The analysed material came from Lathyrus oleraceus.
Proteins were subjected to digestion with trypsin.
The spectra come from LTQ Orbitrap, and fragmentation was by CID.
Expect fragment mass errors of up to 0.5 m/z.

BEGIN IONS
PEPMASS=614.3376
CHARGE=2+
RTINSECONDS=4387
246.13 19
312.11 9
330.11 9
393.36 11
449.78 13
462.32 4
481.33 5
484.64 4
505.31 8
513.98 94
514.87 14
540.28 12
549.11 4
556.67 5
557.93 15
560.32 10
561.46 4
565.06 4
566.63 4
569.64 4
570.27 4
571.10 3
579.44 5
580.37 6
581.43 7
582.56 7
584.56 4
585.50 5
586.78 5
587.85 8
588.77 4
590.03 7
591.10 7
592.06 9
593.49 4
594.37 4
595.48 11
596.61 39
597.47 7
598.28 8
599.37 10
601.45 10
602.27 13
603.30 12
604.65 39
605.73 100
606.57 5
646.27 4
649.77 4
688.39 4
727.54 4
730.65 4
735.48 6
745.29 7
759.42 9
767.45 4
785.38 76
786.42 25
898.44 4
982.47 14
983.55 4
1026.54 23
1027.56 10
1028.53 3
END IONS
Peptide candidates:
1. ISELPKANEAR [0.99]
PTMs: none | Precursor mass error: -1.0 ppm | Backbone bonds with an ion: 7 of 10 | Species: Pisum sativum | Neutral mass: 1226.661 Da
Annotated peaks:
m/z 246.13: y(2)
m/z 312.11: b(3)-18
m/z 330.11: b(3)
m/z 393.36: y(7)(2+)
m/z 449.78: y(8)(2+)
m/z 513.98: y(9)(2+)
m/z 540.28: b(5)
m/z 557.93: y(10)(2+)
m/z 560.32: y(5)
m/z 561.46: y(5) isotope
m/z 605.73: prec-18(2+)
m/z 688.39: y(6)
m/z 767.45: y(7)-18
m/z 785.38: y(7)
m/z 786.42: y(7) isotope
m/z 898.44: y(8)
m/z 982.47: b(9)
m/z 983.55: b(9) isotope
m/z 1027.56: y(9)
m/z 1028.53: y(9) isotope